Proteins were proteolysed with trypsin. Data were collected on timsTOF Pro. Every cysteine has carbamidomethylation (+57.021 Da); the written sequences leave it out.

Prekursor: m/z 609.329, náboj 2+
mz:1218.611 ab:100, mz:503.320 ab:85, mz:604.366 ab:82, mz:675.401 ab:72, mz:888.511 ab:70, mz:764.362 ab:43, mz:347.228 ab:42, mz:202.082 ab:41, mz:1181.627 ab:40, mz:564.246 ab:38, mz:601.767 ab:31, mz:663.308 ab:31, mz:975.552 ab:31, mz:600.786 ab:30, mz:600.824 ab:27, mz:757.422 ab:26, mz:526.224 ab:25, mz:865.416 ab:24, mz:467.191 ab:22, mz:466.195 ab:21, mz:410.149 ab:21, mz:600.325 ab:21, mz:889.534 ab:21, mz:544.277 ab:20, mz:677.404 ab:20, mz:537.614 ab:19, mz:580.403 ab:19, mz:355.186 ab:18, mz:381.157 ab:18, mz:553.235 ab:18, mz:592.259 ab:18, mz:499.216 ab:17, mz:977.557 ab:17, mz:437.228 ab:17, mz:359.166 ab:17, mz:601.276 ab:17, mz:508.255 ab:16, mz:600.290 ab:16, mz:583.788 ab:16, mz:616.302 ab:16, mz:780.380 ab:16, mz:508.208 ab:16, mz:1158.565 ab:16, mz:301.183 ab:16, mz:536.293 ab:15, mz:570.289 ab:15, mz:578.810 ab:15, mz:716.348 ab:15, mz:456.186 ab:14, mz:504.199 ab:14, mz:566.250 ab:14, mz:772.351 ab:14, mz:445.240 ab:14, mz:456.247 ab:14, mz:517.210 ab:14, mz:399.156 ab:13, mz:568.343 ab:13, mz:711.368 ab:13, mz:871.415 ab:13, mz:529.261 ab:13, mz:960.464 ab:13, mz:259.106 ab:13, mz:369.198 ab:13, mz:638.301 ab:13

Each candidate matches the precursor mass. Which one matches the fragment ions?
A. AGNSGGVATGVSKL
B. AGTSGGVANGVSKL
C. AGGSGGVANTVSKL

AGNSGGVATGVSKL (A). The number of matched b and y ions is 8 for A, 4 for B and 4 for C.

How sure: 99%
Ions assigned:
347.228 y3+ +SKL
503.320 y5+ +GV
604.366 y6+ +T
675.401 y7+ +A
888.511 y10+ +GGV
975.552 y11+ +S
772.351 b10+
871.415 b11+ +V
536.293 y12-H2O++
526.224 b7-NH3+
600.325 p-H2O++
600.824 p-NH3++
202.082 internal-SGG